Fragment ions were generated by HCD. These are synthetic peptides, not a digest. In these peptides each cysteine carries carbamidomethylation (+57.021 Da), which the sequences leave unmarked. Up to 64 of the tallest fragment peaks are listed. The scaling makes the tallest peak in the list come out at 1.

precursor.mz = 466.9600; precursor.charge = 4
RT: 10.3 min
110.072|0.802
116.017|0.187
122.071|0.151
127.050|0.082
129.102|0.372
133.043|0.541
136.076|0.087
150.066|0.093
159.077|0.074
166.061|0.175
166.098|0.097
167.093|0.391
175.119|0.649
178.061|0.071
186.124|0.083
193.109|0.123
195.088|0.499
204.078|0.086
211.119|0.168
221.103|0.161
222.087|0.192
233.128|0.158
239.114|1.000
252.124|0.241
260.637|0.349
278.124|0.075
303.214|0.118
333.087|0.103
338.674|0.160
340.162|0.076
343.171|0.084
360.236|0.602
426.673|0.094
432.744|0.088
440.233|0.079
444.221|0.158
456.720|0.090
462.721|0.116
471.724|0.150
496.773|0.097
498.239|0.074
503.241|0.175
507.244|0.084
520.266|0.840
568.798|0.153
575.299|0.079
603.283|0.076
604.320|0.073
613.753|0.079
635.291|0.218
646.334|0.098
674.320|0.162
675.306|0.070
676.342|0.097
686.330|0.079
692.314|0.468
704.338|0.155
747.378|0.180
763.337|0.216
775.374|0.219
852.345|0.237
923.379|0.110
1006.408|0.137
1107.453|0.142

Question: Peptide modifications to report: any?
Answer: None to report.

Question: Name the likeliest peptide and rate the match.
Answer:
1) THTGERPYACGDCGKR (0.99)

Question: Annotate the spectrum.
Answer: 110.072 imm H, 133.043 imm C(cam), 136.076 imm Y, 159.077 int TG, 175.119 y1, 186.124 int GK, 211.119 a2, 221.103 b2-H2O, 239.114 b2, 252.124 y4-NH3++, 260.637 y4++, 303.214 y2, 333.087 int CGD, 340.162 b3, 343.171 int GER, 360.236 y3, 426.673 y7++, 444.221 int TGER, 462.721 b8-H2O++, 471.724 b8++, 498.239 b9-H2O++, 503.241 y4-NH3, 507.244 b9++, 520.266 y4, 635.291 y5, 692.314 y6, 763.337 y13++, 852.345 y7, 923.379 y8

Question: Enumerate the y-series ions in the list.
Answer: y1, y2, y3, y4, y5, y6, y7, y8 and y13.

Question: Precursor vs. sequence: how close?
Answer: Referenced to the computed m/z of 466.9599, the error is +0.2 ppm.

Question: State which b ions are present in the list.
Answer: b2, b3, b8 and b9.